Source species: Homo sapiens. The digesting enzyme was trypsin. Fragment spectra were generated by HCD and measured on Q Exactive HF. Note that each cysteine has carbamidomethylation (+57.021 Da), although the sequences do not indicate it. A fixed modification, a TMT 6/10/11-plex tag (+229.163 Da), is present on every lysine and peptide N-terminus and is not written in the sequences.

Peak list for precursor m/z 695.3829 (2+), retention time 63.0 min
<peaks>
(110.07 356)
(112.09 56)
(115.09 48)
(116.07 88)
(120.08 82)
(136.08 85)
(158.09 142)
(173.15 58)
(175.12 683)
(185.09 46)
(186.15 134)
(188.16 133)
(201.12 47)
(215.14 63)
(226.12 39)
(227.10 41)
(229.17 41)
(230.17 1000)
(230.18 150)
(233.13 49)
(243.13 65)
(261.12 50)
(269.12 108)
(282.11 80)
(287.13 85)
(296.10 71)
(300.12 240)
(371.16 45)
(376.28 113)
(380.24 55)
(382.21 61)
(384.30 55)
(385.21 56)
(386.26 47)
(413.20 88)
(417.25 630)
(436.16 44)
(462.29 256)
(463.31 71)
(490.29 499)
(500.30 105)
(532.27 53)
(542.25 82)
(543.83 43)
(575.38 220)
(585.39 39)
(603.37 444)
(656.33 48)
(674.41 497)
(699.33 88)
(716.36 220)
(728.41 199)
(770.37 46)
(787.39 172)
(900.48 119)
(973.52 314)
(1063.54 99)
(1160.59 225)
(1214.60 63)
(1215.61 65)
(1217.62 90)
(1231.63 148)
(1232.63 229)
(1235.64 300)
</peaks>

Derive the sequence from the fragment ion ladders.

Neutral mass 1388.751 Da (precursor m/z 695.3829, 2+).

For the y series, read from the C-terminus and start from water plus a proton (19.018):
y1 175.12: +156.10 = R
y3 417.25: +242.13 = a gap, perhaps E + L/I
y4 532.27: +115.02 = D
y6 716.36: +184.09 = a gap, perhaps P + S
y7 787.39: +71.03 = A
y8 900.48: +113.09 = L/I
y9 1063.54: +163.06 = Y
From: last y ion; to: whole peptide (MH+); difference: 326.22 = P with the terminal +229.16

b series, reading in from the N-terminus, initial value a proton (1.007):
b2 490.29: +489.28 = a gap, perhaps L/I + M(+15.99), or P + Y, after taking off the terminal +229.16
b3 603.37: +113.08 = L/I
b4 674.41: +71.04 = A
b(n) 973.52: +299.11 = a gap, left open
Gap between the last b ion and the whole peptide (MH+, less water): 398.23 = a gap, left open

Sequence with mass gaps: PYLA[184.09 Da]D[242.13 Da]R. Leu and Ile weigh the same, so both are written L.

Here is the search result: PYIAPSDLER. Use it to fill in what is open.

184.09: PS, 184.085 by calculation
242.13: LE, 242.127 by calculation
Total: 1388.750 Da calculated, 1388.751 Da from the precursor.

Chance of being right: 0.99
Matched peaks:
y1 175.12
y3 417.25
y4 532.27
y6 716.36
y7 787.39
y8 900.48
y9 1063.54
b2 490.29
b3 603.37
b4 674.41
b7 973.52
y1-NH3 158.09
y2-NH3 287.13
y6-NH3 699.33
y7-NH3 770.37
a2 462.29
a3 575.38
internal PS 185.09
internal LE-CO 215.14
internal LE 243.13
internal PSD-H2O 282.11
internal PSD 300.12
internal APSD 371.16
internal PSDL 413.20
internal PSDLE 542.25
imm(R-NH3) 112.09
imm(Y) 136.08
cleaved tag 230.17